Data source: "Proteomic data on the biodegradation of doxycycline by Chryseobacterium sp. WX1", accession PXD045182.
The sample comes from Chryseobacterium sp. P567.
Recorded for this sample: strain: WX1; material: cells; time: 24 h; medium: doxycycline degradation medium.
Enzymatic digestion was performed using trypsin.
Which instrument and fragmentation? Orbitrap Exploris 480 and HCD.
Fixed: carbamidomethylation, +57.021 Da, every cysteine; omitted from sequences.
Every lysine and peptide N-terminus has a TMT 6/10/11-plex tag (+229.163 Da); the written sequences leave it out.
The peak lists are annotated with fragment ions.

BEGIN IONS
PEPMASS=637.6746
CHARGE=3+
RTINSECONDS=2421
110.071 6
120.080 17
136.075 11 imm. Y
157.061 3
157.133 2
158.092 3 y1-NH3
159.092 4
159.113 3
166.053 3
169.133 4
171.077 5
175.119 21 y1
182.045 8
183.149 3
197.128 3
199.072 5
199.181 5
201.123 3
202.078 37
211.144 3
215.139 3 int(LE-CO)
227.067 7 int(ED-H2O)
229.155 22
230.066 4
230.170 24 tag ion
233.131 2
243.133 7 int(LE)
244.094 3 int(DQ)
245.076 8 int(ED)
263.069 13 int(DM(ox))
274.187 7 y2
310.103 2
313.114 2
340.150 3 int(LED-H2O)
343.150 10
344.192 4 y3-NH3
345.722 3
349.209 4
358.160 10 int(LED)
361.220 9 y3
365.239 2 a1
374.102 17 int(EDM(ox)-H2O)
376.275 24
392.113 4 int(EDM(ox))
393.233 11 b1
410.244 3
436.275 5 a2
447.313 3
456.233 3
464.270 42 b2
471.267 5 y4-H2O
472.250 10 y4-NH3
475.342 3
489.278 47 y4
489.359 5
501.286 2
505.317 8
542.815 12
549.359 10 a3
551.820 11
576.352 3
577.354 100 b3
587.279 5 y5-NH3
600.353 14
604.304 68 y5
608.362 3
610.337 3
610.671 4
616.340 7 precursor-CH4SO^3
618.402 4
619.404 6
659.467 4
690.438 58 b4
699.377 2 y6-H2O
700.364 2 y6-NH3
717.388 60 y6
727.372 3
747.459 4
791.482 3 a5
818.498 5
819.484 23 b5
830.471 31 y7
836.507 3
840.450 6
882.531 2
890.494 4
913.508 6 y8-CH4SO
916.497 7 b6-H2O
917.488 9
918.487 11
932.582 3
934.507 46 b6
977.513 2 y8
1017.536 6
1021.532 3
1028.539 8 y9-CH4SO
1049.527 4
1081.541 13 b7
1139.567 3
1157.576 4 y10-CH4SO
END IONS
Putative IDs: {"YAILEDM(ox)LLDQSVR": "99%"}
Mods: oxidation on M7 | Formula: C81[13C]4H140N19[15N]O27S | Theoretical neutral mass: 1910.0022 Da | Mass error: -0.1 ppm | Intensity explained: 68% | Source protein: GNAT family N-acetyltransferase (EU348_11220, A0A411DN58) | Residues whose order the peaks leave open: none